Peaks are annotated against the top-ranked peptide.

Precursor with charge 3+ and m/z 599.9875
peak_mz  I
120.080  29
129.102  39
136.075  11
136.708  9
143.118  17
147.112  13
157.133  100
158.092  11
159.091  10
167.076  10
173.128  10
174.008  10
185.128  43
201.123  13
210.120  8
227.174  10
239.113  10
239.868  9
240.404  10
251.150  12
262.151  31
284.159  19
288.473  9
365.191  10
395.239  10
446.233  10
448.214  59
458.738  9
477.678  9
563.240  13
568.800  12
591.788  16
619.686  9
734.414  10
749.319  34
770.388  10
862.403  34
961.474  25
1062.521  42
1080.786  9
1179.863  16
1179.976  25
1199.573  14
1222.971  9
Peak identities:
157.133: a_2
448.214: y_4
185.128: b_2
1062.521: y_9
862.403: y_7
749.319: y_6
262.151: y_2
961.474: y_8
1199.573: y_10
563.240: y_5
201.123: int. LS
251.150: int. LH
158.092: y_1-NH3
227.174: int. LL
173.128: int. LS-CO
239.113: int. HT
159.091: immonium W
First choice: ALLSTLHTVLWDGESR (prob. 99%)
Cleavages seen: 9 of 15 | Taxon: Homo sapiens | Observed mass: 1796.941 Da | Order taken from the database: A1-L2, L3-L6, G13-E14, S15-R16

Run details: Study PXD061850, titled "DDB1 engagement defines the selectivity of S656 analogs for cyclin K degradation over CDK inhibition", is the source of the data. Organism(s): Homo sapiens. Cleaved with trypsin. The instrument in this experiment was Q Exactive HF; ions were fragmented by HCD.